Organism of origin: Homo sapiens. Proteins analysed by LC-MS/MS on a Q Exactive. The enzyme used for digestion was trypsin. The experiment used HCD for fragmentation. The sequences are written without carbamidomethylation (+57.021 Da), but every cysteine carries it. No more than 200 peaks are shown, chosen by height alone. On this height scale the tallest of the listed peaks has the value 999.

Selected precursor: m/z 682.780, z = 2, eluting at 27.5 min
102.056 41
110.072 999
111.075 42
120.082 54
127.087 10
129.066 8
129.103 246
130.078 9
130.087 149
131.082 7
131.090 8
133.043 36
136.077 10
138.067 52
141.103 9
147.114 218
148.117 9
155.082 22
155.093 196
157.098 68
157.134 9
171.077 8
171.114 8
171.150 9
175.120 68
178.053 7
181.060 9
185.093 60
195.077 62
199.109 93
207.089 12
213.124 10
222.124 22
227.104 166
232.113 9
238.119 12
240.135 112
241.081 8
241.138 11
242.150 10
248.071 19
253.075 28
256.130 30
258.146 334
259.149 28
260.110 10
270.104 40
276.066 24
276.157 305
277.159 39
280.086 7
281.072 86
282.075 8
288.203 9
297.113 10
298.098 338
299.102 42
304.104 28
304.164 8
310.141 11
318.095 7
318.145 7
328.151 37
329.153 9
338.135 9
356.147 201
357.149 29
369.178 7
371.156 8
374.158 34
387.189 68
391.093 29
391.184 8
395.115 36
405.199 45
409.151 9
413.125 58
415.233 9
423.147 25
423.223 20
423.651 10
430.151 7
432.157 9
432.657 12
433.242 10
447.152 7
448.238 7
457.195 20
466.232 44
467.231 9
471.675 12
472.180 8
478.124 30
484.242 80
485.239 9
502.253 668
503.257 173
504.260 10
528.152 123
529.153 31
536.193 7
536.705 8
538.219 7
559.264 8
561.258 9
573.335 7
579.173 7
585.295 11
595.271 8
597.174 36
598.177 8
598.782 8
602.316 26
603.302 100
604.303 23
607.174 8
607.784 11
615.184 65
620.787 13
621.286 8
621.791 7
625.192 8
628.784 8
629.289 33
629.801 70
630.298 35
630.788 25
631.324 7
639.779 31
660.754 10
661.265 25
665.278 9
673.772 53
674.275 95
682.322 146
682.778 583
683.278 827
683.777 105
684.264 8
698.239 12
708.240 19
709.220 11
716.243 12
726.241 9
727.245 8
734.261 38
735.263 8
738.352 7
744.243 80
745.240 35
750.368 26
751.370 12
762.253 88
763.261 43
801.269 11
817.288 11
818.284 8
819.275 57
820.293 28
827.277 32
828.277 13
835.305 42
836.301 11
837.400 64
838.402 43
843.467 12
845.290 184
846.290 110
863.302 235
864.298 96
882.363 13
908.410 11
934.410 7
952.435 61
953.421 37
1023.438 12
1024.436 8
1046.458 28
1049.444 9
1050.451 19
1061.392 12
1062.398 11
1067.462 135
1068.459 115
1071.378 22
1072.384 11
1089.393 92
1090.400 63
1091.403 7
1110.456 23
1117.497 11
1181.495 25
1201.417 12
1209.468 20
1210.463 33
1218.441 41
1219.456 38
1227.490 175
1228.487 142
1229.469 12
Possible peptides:
1. HCDDSFTPQ(deam)EK, confident, 99%
Modified residues: deamidation on Q9; Elemental formula: C56H81N15O23S; Calculated monoisotopic mass: 1363.5350 Da; Share of listed intensity explained: 79%; Cleavages seen: 10 of 10; Protein match: Oxygen-dependent coproporphyrinogen-III oxidase, mitochondrial (CPOX, P36551); Protein positions: 372-382
Fragment ions: 147.11 is y1, 276.16 is y2, 405.20 is y3, 502.25 is y4, 603.30 is y5, 750.37 is y6, 837.40 is y7, 952.44 is y8, 1067.46 is y9, 1227.49 is y10, 298.10 is b2, 413.13 is b3, 528.15 is b4, 615.18 is b5, 762.25 is b6, 863.30 is b7, 432.16 is b7++, 1089.39 is b9, 1218.44 is b10, 129.10 is y1-H2O, 130.09 is y1-NH3, 258.15 is y2-H2O, 387.19 is y3-H2O, 484.24 is y4-H2O, 585.30 is y5-H2O, 934.41 is y8-H2O, 1049.44 is y9-H2O, 1209.47 is y10-H2O, 1210.46 is y10-NH3, 280.09 is b2-H2O, 395.12 is b3-H2O, 597.17 is b5-H2O, 744.24 is b6-H2O, 845.29 is b7-H2O, 423.15 is b7-H2O++, 471.68 is b8-H2O++, 1071.38 is b9-H2O, 536.19 is b9-H2O++, 1201.42 is b10-NH3, 270.10 is a2, 734.26 is a6, 835.31 is a7, 673.77 is parent-H2O++, 682.78 is parent++, 171.11 is int(TP-CO), 199.11 is int(TP), 227.10 is int(PQ(deam)), 248.07 is int(CD-CO), 276.07 is int(CD), 310.14 is int(TPQ(deam)-H2O), 318.10 is int(DDS), 328.15 is int(TPQ(deam)), 338.14 is int(PQ(deam)E-H2O), 356.15 is int(PQ(deam)E), 391.09 is int(CDD), 457.20 is int(TPQ(deam)E), 478.12 is int(CDDS), 102.06 is immonium E, 110.07 is immonium H, 120.08 is immonium F, 133.04 is immonium C(cam), 111.08 is immonium H iso1, 131.09 is y1-NH3 iso1, 148.12 is y1 iso1, 259.15 is y2-H2O iso1, 277.16 is y2 iso1, 299.10 is b2 iso1, 329.15 is int(TPQ(deam)) iso1, 357.15 is int(PQ(deam)E) iso1, 423.65 is b7-H2O++ iso1, 472.18 is b8-H2O++ iso1, 503.26 is y4 iso1, 504.26 is y4 iso2, 529.15 is b4 iso1, 598.18 is b5-H2O iso1, 604.30 is y5 iso1, 683.28 is parent++ iso1, 683.78 is parent++ iso2, 735.26 is a6 iso1, 745.24 is b6-H2O iso1, 751.37 is y6 iso1, 763.26 is b6 iso1, 836.30 is a7 iso1, 838.40 is y7 iso1, 846.29 is b7-H2O iso1, 864.30 is b7 iso1, 1068.46 is y9 iso1, 1072.38 is b9-H2O iso1, 1090.40 is b9 iso1, 1091.40 is b9 iso2, 1228.49 is y10 iso1